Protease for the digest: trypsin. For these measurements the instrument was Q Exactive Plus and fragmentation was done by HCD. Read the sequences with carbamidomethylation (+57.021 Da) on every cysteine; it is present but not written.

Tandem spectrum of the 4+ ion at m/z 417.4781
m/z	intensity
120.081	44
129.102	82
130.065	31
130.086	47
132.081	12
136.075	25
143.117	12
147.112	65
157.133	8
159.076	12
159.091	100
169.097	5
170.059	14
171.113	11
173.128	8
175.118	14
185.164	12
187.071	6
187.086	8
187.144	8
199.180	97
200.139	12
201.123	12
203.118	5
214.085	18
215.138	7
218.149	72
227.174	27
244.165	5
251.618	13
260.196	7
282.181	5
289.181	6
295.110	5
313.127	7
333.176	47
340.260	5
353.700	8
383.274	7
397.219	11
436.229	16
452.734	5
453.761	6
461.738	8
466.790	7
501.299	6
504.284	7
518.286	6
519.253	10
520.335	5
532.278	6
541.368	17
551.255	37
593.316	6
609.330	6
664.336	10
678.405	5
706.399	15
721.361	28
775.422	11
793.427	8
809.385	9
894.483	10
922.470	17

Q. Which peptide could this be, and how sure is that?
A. LILLRHGESEWN[Deamidated]AK 0.99

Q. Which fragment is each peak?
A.
- y1-H2O, 129.102
- y1-NH3, 130.086
- y1, 147.112
- internal-GE-CO, 159.076
- immonium W, 159.091
- internal-GE, 187.071
- a2, 199.180
- y2-H2O, 200.139
- y2-NH3, 201.123
- y2, 218.149
- b2, 227.174
- y4-NH3++, 251.618
- y3, 333.176
- b3, 340.260
- internal-LLR, 383.274
- b8++, 466.790
- b9-H2O++, 501.299
- y4, 519.253
- internal-LLRH, 520.335